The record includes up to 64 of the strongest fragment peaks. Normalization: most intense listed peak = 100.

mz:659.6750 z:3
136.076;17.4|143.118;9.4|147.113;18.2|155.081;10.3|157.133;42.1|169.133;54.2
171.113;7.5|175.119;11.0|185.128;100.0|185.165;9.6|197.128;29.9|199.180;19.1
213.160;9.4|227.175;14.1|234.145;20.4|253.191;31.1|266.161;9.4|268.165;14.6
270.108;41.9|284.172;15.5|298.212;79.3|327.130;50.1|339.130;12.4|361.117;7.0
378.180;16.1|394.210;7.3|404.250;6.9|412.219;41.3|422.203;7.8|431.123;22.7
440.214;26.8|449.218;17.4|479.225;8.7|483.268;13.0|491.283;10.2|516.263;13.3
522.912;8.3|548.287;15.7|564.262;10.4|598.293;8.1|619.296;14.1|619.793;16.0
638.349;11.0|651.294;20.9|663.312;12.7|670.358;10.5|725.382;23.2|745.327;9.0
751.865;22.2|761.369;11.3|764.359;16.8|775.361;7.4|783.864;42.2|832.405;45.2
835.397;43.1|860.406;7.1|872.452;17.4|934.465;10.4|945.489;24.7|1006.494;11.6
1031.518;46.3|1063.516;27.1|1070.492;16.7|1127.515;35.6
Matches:
  IAILPGDGIGPEVM[+15.9949]DQAHK (99%)
Molecular formula: C86H141N23O28S
Cleavages seen: 10 of 18
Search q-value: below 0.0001
Protein match: 3-isopropylmalate dehydrogenase (leuB, B6ELJ9)
Organism: Aliivibrio salmonicida
Measured neutral mass: 1976.003 Da
Order taken from the database: I1-A2, P5-I9, P11-V13, Q16-A17
Marked peaks:
147.11: y_1
284.17: y_2
483.27: y_4
598.29: y_5
745.33: y_6
1070.49: y_9
1127.52: y_10
564.26: y_10++
783.86: y_15++
185.13: b_2
298.21: b_3
266.16: y_2-H2O
1006.49: y_9-CH4SO
1063.52: y_10-CH4SO
751.87: y_15-CH4SO++
157.13: a_2
268.17: int(LPG)
270.11: int(PGD)
327.13: int(PGDG)
440.21: int(PGDGI)
Probably mixed in: KLMVEC[+57.0215]AIPVATDVAC[+57.0215]AK, charge 3, m/z 659.34; its peaks: y_3 378.18, y_4 449.22, y_5 548.29, y_6 663.31, b_6 761.37, y_7 764.36, b_7 832.41, y_8 835.40, y_9 934.47, b_8 945.49, y_10 1031.52

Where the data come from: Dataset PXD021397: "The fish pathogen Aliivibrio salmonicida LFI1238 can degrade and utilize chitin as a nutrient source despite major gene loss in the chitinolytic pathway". Source species: Aliivibrio salmonicida LFI1238. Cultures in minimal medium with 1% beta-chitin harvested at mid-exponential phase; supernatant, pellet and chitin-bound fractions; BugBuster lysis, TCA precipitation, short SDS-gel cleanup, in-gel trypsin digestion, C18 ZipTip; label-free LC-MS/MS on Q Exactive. Sample details: strain: LFI1238; medium: minimal medium with 1% beta-chitin as sole carbon source; time: mid-exponential phase. Peptides were generated by digestion with trypsin. Acquisition: HCD on Q Exactive.